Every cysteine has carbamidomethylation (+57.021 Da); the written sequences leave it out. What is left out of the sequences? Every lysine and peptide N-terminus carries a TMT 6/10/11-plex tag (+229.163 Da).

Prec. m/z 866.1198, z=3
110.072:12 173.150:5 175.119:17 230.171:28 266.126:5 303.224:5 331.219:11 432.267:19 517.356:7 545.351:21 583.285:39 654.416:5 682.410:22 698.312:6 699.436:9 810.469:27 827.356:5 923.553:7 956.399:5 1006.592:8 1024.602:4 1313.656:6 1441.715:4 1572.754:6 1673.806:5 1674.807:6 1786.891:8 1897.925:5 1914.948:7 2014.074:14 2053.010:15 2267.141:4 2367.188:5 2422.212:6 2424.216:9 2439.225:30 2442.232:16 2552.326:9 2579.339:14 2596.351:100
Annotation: y1 175.119; y5 583.285; y6 698.312; y7 827.356; y8 956.399; y9 1313.656; y10 1441.715; y11 1572.754; y12 1673.806; y13 1786.891; y14 1914.948; b1 331.219; b2 432.267; b3 545.351; b4 682.410; b5 810.469; b6 923.553; b7 1024.602; b13 2014.074; y14-NH3 1897.925; b7-H2O 1006.592; a1 303.224; a3 517.356; a4 654.416; p 2596.351; internal HQ 266.126; immonium H 110.072; cleaved tag 230.171; y12 M+1 1674.807
Peptide call: TTIHQLTMQKEEDTSGYR
Posterior probability: 99%
Modifications: only the fixed ones
Calculated monoisotopic mass: 2595.3368 Da
Matched intensity: 77%
Bonds covered: 14 of 17
Protein match: Desmoplakin (DSP, P15924)
Protein positions: 1375-1392

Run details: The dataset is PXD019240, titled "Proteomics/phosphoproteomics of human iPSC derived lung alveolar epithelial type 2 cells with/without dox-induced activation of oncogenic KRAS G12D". Origin (species): Homo sapiens. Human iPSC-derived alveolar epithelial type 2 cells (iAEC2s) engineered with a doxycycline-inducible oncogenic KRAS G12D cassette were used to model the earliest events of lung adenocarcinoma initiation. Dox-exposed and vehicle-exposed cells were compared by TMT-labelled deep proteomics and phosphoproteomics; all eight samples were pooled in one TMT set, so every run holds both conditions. Cleaved with trypsin. Mass spectrometer: Q Exactive HF-X. The peak lists were processed by MaxQuant, which moves fragments of known charge to their 1+ m/z.